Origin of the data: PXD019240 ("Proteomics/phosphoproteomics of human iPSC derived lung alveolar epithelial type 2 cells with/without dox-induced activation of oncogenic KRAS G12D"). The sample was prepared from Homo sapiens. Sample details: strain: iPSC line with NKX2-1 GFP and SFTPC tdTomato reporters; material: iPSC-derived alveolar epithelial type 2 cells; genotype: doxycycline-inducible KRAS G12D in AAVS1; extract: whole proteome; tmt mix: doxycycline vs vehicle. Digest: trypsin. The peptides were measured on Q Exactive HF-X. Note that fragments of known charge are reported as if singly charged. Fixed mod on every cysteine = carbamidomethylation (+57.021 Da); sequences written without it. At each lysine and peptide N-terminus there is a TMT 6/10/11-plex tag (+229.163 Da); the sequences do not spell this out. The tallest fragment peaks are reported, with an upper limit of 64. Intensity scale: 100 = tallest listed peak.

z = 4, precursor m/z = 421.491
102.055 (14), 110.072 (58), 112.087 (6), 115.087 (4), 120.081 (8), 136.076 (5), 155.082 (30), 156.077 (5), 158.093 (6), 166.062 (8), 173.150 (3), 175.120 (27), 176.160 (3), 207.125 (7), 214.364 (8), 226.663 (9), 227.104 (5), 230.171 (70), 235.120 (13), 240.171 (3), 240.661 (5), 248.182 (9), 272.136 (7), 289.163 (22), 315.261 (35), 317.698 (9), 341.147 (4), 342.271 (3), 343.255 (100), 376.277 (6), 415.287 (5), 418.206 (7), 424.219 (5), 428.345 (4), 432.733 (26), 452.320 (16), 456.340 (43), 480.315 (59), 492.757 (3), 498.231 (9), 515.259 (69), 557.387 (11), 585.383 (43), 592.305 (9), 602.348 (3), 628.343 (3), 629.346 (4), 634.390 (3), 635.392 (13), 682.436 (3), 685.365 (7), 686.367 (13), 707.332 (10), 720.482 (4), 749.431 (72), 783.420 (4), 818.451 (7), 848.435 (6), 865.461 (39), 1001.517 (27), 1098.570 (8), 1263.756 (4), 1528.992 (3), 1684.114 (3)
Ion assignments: y1 +R 175.120, y4 +GKC 749.431, y5++ +N[Deamidated] 432.733, y6 +H 1001.517, y7 +P 1098.570, b1 +I 343.255, b2 +L 456.340, b3 +E 585.383, b4 +P 682.436, y1-NH3 158.093, y5-NH3++ 424.219, a1 315.261, a2 428.345, a3 557.387, internal PH-CO 207.125, internal EP 227.104, internal PH 235.120, internal GK 415.287, immonium E 102.055, immonium H 110.072, immonium R-NH3 112.087, whole tag 230.171
Suggested sequence: ILEPHN[Deamidated]GKCR
How sure: 99%
Also possible: none close
Formula: C67[13C]8H125N19[15N]2O20S; Theoretical neutral mass: 1681.9340 Da; Intensity explained: 57%; Cleavages seen: 7 of 9; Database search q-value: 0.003; Taxon: Homo sapiens